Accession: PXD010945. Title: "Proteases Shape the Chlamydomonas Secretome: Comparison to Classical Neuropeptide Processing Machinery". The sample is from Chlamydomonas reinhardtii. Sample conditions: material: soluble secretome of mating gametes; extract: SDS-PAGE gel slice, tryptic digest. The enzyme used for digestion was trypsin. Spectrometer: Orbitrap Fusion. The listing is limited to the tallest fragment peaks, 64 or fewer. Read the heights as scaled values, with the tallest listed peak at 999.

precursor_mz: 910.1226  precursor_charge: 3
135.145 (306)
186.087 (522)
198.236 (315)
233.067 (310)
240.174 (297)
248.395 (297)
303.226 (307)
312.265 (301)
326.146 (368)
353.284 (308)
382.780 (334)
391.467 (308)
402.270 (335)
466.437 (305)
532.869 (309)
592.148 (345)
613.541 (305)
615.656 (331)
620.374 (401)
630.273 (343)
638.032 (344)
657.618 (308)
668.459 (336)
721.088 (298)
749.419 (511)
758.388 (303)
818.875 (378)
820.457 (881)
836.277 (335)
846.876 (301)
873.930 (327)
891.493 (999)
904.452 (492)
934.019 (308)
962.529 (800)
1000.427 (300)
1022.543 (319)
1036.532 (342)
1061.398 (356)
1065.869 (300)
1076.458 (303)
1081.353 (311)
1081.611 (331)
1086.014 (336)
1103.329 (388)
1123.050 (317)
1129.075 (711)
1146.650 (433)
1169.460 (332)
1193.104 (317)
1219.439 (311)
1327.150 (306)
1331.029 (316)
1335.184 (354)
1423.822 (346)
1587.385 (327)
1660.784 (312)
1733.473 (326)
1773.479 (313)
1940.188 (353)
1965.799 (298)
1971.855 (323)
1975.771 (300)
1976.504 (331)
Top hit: ANSAQGQGPNVDKADEALAAAEAFAALK
How sure: fairly high, 90%
Mass error: -0.2 ppm; Backbone bonds with an ion: 11 of 27; Organism: Chlamydomonas reinhardtii; Precursor neutral mass: 2727.346 Da
Fragment matches:
m/z 186.087: b2
m/z 326.146: b4-H2O
m/z 402.270: y4
m/z 620.374: y6
m/z 749.419: y7
m/z 820.457: y8
m/z 891.493: y9
m/z 904.452: precursor-NH3^3
m/z 962.529: y10
m/z 1036.532: y21^2
m/z 1129.075: y23^2
m/z 1146.650: y12
m/z 1193.104: y24^2